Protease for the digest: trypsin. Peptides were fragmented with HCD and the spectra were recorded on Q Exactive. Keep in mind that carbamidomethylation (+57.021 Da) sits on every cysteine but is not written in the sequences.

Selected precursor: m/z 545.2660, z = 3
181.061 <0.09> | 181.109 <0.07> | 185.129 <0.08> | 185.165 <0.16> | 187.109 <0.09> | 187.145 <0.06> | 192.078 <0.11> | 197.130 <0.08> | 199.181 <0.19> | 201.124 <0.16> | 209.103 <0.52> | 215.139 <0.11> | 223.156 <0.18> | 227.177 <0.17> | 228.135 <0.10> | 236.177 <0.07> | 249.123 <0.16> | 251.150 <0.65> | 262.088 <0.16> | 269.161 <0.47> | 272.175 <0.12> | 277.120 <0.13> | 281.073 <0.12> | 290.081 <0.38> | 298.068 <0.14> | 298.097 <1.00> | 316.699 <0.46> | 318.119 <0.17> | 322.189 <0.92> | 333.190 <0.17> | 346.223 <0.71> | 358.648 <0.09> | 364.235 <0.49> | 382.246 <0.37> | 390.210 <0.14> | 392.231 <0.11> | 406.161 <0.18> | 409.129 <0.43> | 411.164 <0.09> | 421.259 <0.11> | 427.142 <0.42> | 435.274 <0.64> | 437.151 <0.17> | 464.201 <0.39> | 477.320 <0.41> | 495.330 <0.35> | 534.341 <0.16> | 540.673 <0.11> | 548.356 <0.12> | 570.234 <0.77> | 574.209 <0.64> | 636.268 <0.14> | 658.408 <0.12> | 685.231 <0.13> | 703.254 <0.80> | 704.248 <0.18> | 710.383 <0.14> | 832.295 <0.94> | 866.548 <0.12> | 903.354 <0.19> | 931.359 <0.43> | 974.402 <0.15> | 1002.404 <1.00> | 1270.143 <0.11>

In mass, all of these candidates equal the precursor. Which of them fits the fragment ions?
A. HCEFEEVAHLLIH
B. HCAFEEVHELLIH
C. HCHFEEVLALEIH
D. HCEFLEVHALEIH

A
The number of matched b and y ions is 12 for A, 5 for B, 2 for C and 4 for D.

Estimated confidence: 99%
Peaks accounted for: 181.109 [int AH-CO]; 199.181 [int LL-CO]; 209.103 [int AH]; 227.177 [int LL]; 249.123 [int EF-CO]; 251.150 [y2-H2O+]; 262.088 [int CE-CO]; 269.161 [y2+]; 277.120 [int EF]; 290.081 [int CE]; 298.097 [b2+]; 316.699 [y5++]; 322.189 [int AHL]; 364.235 [y3-H2O+]; 382.246 [y3+]; 406.161 [int EFE]; 409.129 [b3-H2O+]; 421.259 [int VAHL]; 427.142 [b3+]; 435.274 [int AHLL]; 437.151 [int CEF]; 477.320 [y4-H2O+]; 495.330 [y4+]; 570.234 [b9++]; 574.209 [b4+]; 703.254 [b5+]; 832.295 [b6+]; 931.359 [b7+]; 974.402 [a8+]; 1002.404 [b8+]